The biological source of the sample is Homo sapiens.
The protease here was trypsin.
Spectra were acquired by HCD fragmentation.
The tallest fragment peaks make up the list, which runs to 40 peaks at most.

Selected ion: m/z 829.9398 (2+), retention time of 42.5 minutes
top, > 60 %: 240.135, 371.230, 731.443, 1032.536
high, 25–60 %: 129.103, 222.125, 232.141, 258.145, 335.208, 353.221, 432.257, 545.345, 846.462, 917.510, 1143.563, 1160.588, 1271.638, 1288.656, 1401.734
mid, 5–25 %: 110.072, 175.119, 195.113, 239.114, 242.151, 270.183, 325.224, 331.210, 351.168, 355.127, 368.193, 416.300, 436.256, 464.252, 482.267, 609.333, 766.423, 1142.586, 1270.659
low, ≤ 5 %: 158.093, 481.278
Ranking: {"EKIQQDADSVITVGR": "99%"}
Mods: none; Chemical formula: C69H119N21O26; Calculated monoisotopic mass: 1657.8635 Da; Mass error: +0.9 ppm; Explained intensity: 79%; Protein match: Golgi resident protein GCP60 (ACBD3, Q9H3P7); Position in protein: 385-399; Protein's organism: Homo sapiens; Precursor neutral mass: 1657.865 Da; Order taken from the database: E1-K2, S9-V10
Explained peaks:
y1 175.119
y2 232.141
y3 331.210
y4 432.257
y5 545.345
y7 731.443
y8 846.462
y9 917.510
y10 1032.536
y11 1160.588
y12 1288.656
y13 1401.734
b2 258.145
b3 371.230
y1-17 158.093
y11-18 1142.586
y11-17 1143.563
y12-17 1271.638
b2-18 240.135
b3-18 353.221
b4-18 481.278
b4-17 482.267
b5-18 609.333
int(IQ) 242.151